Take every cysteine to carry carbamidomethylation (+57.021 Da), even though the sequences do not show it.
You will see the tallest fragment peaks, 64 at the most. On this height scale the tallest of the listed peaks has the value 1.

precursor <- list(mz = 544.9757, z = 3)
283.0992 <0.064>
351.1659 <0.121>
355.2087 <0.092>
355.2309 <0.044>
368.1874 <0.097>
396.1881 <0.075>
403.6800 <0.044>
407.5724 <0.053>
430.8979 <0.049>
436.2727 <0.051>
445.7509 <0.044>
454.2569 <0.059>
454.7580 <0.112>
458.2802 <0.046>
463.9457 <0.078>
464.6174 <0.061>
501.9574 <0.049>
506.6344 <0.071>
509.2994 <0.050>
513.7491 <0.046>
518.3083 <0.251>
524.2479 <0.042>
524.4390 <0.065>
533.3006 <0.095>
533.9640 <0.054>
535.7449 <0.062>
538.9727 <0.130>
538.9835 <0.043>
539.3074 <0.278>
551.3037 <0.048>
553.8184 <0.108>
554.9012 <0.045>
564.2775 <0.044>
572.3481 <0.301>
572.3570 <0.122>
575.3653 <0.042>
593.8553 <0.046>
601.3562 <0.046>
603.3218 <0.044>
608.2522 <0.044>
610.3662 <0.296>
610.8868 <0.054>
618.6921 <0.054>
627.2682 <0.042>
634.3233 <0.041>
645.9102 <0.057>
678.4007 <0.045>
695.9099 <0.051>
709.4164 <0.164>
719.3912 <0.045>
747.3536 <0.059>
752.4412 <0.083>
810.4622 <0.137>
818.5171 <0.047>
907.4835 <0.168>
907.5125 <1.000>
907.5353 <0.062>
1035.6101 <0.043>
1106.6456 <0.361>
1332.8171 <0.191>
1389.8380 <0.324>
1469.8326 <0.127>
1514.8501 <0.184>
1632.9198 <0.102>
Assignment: ENGLLAKPTHGNIIR (confidence 99%)
Precursor error: -3.3 ppm
Backbone bonds with an ion: 10 of 14
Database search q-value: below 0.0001
Measured neutral mass: 1631.905 Da
Ion assignments: y5 = 572.3481; y6 = 709.4164; y6++ = 355.2087; y7 = 810.4622; y8 = 907.5125; y8++ = 454.2569; y9 = 1035.6101; y9++ = 518.3083; y10 = 1106.6456; y10++ = 553.8184; y11++ = 610.3662; y12 = 1332.8171; y13 = 1389.8380; y14++ = 752.4412; y8-NH3++ = 445.7509; y9-H2O++ = 509.2994; y11-H2O++ = 601.3562; b3-H2O = 283.0992; b4-H2O = 396.1881; b9-NH3 = 907.4835; precursor-H2O+++ = 538.9727; precursor-NH3+++ = 539.3074; precursor = 1632.9198

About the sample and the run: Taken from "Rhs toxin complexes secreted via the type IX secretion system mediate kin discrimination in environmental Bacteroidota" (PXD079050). The analysed material came from Chryseobacterium nematophagum. Sample conditions: material: culture supernatant (secreted proteins); time: overnight culture; extract: TCA precipitation. Protease used: trypsin. The data come from timsTOF HT.